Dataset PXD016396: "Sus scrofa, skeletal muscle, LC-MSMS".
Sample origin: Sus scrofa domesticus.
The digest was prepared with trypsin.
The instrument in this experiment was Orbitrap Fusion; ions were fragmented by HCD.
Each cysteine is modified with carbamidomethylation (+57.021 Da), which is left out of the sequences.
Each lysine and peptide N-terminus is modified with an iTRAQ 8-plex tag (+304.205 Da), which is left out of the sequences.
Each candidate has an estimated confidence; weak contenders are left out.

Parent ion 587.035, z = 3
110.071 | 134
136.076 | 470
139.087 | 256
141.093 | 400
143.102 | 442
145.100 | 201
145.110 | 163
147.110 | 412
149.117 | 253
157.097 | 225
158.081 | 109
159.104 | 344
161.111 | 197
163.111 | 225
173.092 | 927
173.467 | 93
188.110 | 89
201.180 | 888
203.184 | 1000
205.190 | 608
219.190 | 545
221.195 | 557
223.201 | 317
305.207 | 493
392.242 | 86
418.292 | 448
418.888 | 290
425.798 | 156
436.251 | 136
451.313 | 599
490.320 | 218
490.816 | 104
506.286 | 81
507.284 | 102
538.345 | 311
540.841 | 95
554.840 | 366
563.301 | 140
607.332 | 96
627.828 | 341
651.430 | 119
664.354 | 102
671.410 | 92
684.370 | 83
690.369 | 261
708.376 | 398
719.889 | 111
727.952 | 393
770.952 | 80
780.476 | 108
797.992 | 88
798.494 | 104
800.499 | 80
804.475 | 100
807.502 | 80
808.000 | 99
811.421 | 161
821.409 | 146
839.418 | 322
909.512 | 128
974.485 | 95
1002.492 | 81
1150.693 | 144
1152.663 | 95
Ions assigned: 451.313 is y1 +K, 538.345 is y2 +S, 651.430 is y3 +I, 780.476 is y4 +E, 909.512 is y5 +E, 671.410 is y6++ +K, 418.292 is b1 +L, 425.798 is b2++ +K, 490.320 is b3++ +E, 554.840 is b4++ +E
Peptide: LKEEISK
Match probability: 95%
Calculated monoisotopic mass: 1758.1019 Da; Order not fixed by the main ion series: none